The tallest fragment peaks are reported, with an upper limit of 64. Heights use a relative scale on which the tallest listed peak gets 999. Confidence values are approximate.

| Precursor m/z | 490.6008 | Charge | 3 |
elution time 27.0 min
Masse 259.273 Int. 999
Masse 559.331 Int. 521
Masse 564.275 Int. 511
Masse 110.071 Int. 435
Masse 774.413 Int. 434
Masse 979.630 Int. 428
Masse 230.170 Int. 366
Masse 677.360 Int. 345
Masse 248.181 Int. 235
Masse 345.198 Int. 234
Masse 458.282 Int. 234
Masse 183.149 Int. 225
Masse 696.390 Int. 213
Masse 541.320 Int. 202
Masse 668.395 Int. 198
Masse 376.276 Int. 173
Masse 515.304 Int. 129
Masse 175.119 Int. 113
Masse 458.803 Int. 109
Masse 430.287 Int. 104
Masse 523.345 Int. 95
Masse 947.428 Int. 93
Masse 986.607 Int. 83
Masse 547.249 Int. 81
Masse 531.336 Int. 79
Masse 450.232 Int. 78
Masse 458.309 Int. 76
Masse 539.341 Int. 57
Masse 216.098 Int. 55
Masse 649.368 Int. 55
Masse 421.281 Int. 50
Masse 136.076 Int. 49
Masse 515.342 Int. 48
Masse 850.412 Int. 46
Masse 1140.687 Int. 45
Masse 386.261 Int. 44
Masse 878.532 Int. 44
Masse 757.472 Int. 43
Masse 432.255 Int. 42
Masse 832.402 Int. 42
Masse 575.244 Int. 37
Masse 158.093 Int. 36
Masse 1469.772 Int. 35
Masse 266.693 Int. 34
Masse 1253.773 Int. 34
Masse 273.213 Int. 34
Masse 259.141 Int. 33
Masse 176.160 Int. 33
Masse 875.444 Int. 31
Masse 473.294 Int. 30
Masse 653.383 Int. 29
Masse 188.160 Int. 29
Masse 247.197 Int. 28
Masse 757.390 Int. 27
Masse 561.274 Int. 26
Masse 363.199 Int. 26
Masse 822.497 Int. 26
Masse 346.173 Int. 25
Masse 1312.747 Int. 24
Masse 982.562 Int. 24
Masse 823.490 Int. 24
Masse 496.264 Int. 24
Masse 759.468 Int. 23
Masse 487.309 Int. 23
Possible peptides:
* [+229.1629]-DITHPINSSTR (very strong)
Molecular formula: C59[13C]4H105N18[15N]O21
Calculated mass: 1468.7837 Da
Cleavages seen: 9 of 10
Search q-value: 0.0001
Source protein: Putative septation protein SpoVG (spoVG, P28015)
Position in protein: 59-69
Taxon: Bacillus subtilis
Neutral mass: 1468.781 Da
Order not shown by the fragments: S9-T10
Assigned peaks: 110.071 immonium H; 158.093 y1-NH3; 175.119 y1; 230.170 tag ion; 259.141 y2-NH3; 345.198 b1; 346.173 y3-NH3; 363.199 y3; 430.287 a2; 450.232 y4; 458.282 b2; 531.336 a3; 541.320 b3-H2O; 547.249 y5-NH3; 559.331 b3; 564.275 y5; 668.395 a4; 677.360 y6; 696.390 b4; 757.390 y7-NH3; 774.413 y7

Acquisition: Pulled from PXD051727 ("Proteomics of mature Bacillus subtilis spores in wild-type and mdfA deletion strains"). The sample originates from Bacillus subtilis PY79. Conditions of this sample: strain: PY79; material: mature spores; extract: high pH reversed-phase peptide fraction; fraction: 6. For digestion, trypsin was used. Data acquired on Orbitrap Fusion.